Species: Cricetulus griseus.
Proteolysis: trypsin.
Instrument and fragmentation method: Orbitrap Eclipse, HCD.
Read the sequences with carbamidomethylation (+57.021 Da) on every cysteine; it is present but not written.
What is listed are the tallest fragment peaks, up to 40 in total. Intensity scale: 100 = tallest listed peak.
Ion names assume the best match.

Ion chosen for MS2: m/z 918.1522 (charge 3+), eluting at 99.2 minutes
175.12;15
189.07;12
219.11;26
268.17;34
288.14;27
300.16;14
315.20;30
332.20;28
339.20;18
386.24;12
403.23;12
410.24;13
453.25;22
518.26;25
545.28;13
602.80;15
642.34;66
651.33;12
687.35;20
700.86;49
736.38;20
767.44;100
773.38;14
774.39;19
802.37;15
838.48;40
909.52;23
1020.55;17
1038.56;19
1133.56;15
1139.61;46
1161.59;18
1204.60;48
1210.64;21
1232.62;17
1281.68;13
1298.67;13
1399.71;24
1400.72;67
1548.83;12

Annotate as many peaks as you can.
m/z 315.20: y(3) +PAK
m/z 386.24: y(4) +A
m/z 767.44: y(9)
m/z 838.48: y(10) +A
m/z 909.52: y(11) +A
m/z 1038.56: y(12) +T[+27.9949]
m/z 1139.61: y(13) +T
m/z 1210.64: y(14) +A
m/z 1281.68: y(15) +A
m/z 1548.83: y(18) +PVA
m/z 219.11: b(2) +AF
m/z 332.20: b(3) +L
m/z 403.23: b(4) +A
m/z 518.26: b(5) +D
m/z 773.38: b(8) +PSA
m/z 1133.56: b(12)
m/z 1204.60: b(13) +A
m/z 1400.72: b(15) +PV
m/z 1020.55: y(12)-H2O
m/z 268.17: int APV
m/z 300.16: int LAD
m/z 339.20: int AAPV
m/z 410.24: int PVAAA
m/z 453.25: int PAAAAA

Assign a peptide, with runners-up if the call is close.
AFLADPSAFAAAAPVAAATT[+27.9949]AAPAAAAAPAK
Certainty: very likely
Other possibilities: none

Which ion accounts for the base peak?
Peak at m/z 767.44, assigned y(9): the last 9 residues (PAAAAAPAK), charge 1+.

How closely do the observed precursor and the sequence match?
The calculated m/z equals 918.1483; accordingly, the error equals +4.2 ppm.

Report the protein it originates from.
Translational activator GCN1-like protein (H671_4g13390, A0A061I4X0), residues 102 to 132; it is shared, with other genes numbering 2.